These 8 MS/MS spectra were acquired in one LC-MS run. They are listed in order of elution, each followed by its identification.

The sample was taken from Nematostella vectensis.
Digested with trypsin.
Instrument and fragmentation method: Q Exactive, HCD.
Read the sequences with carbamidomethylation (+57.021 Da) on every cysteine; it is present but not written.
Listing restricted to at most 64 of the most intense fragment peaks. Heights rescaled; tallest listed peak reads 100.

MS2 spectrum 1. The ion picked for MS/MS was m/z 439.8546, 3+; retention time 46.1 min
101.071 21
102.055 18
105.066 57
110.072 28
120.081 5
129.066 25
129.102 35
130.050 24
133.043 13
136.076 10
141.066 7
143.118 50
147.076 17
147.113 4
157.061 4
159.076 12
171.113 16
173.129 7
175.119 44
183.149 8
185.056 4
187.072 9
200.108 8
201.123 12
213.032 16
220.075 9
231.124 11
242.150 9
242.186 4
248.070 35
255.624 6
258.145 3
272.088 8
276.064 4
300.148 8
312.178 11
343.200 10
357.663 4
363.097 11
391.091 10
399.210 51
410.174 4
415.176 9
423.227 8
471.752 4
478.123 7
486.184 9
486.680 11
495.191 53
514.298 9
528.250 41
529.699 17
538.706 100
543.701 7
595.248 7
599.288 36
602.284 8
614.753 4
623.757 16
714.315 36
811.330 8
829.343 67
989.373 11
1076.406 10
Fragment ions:
  101.071 a2
  102.055 imm E
  110.072 imm H
  129.066 b2
  133.043 imm C(cam)
  143.118 internal GL-CO
  159.076 internal DA-CO
  171.113 internal GL
  173.129 internal LS-CO
  175.119 y1
  187.072 internal DA
  200.108 y3++
  201.123 internal LS
  220.075 internal SC-CO
  242.150 b3
  248.070 internal SC
  255.624 y4-H2O++
  258.145 internal GLS
  276.064 internal CD
  300.148 y5++
  312.178 y2
  357.663 y6++
  363.097 internal SCD
  391.091 internal CDD
  399.210 y3
  415.176 y7++
  478.123 internal SCDD
  486.184 y8-H2O++
  486.680 y8-NH3++
  495.191 y8++
  528.250 y4
  529.699 y9-H2O++
  538.706 y9++
  595.248 y10++
  599.288 y5
  614.753 y11-H2O++
  623.757 y11++
  714.315 y6
  811.330 y7-H2O
  829.343 y7
  989.373 y8
  1076.406 y9
Top hit: AGLSCDDAESHR (very high, 99%)
Mods: only the fixed ones
Precursor mass error: +0.3 ppm
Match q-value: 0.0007

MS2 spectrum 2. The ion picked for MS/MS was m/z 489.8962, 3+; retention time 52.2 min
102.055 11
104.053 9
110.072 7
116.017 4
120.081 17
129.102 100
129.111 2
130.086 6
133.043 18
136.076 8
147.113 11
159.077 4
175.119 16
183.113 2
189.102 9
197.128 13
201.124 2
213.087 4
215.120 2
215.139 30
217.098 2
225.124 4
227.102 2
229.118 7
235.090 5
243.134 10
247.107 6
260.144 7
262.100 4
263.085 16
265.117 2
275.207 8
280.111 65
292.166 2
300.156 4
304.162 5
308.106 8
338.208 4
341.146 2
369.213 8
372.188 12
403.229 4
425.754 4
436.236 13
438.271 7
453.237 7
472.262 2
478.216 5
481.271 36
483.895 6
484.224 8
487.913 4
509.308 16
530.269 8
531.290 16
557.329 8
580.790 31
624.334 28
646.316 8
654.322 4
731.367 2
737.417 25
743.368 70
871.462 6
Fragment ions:
  102.055 imm E
  104.053 imm M
  120.081 imm F
  133.043 a1
  159.077 internal TG
  175.119 y1
  201.124 internal VE-CO
  213.087 internal PD
  229.118 internal VE
  260.144 internal MK
  280.111 a2
  304.162 y2
  308.106 b2
  341.146 internal PDQ
  372.188 y6++
  403.229 y3
  436.236 y7++
  483.895 precursor-H2O+++
  484.224 precursor-NH3+++
  530.269 y9++
  531.290 y4
  580.790 y10++
  646.316 y5
  654.322 y11++
  743.368 y6
  871.462 y7
Top hit: CFTGMKPDQVER (very high, 99%)
Mods: only the fixed ones
Precursor mass error: +1.5 ppm
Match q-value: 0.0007

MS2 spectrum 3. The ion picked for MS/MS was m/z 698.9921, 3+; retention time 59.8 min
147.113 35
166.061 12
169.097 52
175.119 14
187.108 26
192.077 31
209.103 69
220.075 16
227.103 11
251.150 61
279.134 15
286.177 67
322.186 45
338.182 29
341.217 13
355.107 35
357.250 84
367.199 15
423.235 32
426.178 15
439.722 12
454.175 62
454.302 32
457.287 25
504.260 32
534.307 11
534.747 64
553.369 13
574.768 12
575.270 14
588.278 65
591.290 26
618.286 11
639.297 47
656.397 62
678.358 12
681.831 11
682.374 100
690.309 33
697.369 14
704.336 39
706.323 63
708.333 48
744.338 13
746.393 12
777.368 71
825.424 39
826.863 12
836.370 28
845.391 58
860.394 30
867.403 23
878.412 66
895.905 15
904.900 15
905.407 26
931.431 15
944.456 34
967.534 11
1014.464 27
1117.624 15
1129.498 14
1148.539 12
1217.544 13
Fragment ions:
  147.113 y1
  187.108 y2-NH3
  209.103 b2
  322.186 b3
  367.199 y3
  423.235 b4
  439.722 b8++
  504.260 y4
  704.336 y6
  836.370 y14++
  867.403 y7
  1014.464 y8
  1129.498 y9
Top hit: AHLTPEQTSDFYAEHYGK selected as M+1 (very high, 99%)
Mods: none
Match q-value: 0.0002

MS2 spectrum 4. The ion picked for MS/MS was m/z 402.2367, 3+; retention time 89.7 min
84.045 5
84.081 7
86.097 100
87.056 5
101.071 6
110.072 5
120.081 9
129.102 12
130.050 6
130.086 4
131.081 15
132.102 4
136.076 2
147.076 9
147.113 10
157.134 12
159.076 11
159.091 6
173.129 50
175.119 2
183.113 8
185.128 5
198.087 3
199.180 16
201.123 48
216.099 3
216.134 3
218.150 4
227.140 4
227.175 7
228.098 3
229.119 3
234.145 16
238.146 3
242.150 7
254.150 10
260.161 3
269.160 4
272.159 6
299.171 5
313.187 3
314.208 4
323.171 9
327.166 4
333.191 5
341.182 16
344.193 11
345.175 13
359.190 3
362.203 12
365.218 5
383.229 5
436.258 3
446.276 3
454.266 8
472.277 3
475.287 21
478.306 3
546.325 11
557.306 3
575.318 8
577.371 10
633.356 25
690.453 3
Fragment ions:
  84.045 imm Q-NH3
  84.081 imm K-NH3
  86.097 imm L/I
  101.071 imm Q
  129.102 y1-H2O
  130.086 y1-NH3
  131.081 internal SA-CO
  147.113 y1
  157.134 internal AI-CO
  159.076 internal SA
  173.129 a2
  183.113 b2-H2O
  185.128 internal AI
  198.087 internal QS-H2O
  199.180 internal LL-CO
  201.123 b2
  216.099 internal QS
  216.134 y2-H2O
  227.175 internal LL
  234.145 y2
  238.146 y4++
  242.150 internal IQ
  254.150 internal LSA-H2O
  272.159 internal LSA
  313.187 internal AIQ
  314.208 b3
  344.193 y3-H2O
  345.175 y3-NH3
  362.203 y3
  383.229 b4-H2O
  454.266 b5-H2O
  472.277 b5
  475.287 y4
  546.325 y5
  633.356 y6
Top hit: SLLSAVSAIQSK selected as M+1 (very high, 99%)
Mods: none
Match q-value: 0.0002

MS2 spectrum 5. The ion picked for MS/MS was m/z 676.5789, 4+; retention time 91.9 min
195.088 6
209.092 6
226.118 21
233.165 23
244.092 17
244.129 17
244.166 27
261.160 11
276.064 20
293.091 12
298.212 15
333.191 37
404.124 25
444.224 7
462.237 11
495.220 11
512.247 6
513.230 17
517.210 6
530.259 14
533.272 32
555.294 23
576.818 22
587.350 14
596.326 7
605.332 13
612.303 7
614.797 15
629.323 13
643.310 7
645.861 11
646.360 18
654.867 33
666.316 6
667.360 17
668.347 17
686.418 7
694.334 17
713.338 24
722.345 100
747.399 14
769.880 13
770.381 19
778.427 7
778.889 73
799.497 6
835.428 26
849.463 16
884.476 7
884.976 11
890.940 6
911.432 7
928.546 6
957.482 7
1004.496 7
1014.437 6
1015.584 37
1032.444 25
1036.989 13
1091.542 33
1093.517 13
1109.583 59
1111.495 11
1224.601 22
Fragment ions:
  195.088 internal GH
  226.118 internal AAT-H2O
  244.092 internal DQ
  244.129 internal AAT
  276.064 internal CD
  333.191 y2
  404.124 internal CDQ
  444.224 y3-H2O
  462.237 y3
  512.247 b6-H2O
  513.230 b6-NH3
  517.210 internal CDQL
  530.259 b6
  533.272 y4
  612.303 b7-NH3
  614.797 y11++
  629.323 b7
  643.310 y12++
  646.360 y5
  713.338 y14-H2O++
  722.345 y14++
  747.399 y6
  769.880 y15-H2O++
  770.381 y15-NH3++
  778.889 y15++
  835.428 y16++
  890.940 y17-NH3++
  1004.496 y9
  1014.437 b10-H2O
  1032.444 b10
  1036.989 y19++
  1091.542 y10
Top hit: VASTNGVCDQLIGTGHSDAATIAEWK selected as M+2 (very high, 99%)
Mods: only the fixed ones
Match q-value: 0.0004

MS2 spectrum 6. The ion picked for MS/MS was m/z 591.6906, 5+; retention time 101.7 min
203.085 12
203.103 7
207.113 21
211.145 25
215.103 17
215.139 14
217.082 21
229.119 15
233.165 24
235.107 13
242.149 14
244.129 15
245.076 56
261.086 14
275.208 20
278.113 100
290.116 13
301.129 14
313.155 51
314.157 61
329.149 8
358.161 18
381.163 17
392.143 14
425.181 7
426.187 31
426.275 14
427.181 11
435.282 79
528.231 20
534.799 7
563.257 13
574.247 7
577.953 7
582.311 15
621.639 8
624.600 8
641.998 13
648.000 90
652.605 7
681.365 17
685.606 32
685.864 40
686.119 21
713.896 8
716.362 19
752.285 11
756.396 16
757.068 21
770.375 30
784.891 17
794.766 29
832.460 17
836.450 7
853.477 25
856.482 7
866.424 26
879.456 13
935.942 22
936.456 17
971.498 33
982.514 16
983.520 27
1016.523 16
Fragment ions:
  275.208 y2
  290.116 b3
  392.143 internal FDE
  577.953 y14+++
  648.000 y16+++
  716.362 y12++
  752.285 b7
  784.891 y13++
  866.424 y14++
  879.456 y7
  936.456 b24+++
  971.498 y16++
  1016.523 y8
Top hit: SAMAFDEFLPIYHSVTQHCLTTEKK selected as M+1 (high, 90%)
Mods: only the fixed ones
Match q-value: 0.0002

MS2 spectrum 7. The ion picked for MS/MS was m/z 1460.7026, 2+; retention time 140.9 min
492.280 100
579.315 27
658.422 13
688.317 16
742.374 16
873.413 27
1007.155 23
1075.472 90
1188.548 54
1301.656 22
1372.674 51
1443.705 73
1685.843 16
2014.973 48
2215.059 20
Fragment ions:
  492.280 y4
  579.315 y5
  688.317 b7-H2O
  742.374 y6
  873.413 y7
  1075.472 y9
  1188.548 y10
  1372.674 y12
  1443.705 y13
  1685.843 y15
  2014.973 y19
Top hit: TSSTSLEAQGGSQEIAAILSDMYSPTFK selected as M+1 (high, 90%)
Mods: none
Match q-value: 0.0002

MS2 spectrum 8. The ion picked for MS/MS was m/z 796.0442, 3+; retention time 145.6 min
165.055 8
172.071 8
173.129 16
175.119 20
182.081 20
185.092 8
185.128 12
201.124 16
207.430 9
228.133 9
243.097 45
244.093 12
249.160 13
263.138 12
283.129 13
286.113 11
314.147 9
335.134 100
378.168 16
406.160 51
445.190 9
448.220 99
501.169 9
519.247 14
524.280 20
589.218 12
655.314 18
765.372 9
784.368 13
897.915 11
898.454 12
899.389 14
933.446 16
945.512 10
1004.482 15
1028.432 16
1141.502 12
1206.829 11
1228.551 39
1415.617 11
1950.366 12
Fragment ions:
  175.119 y1
  263.138 b2
  378.168 b3
  445.190 internal SLED
  524.280 y4
  655.314 y5
  784.368 y6
  899.389 y7
  1028.432 y8
  1141.502 y9
  1228.551 y10
Top hit: VYDQYLNFISLEDEMFTTR selected as M+2 (very high, 98%)
Mods: none
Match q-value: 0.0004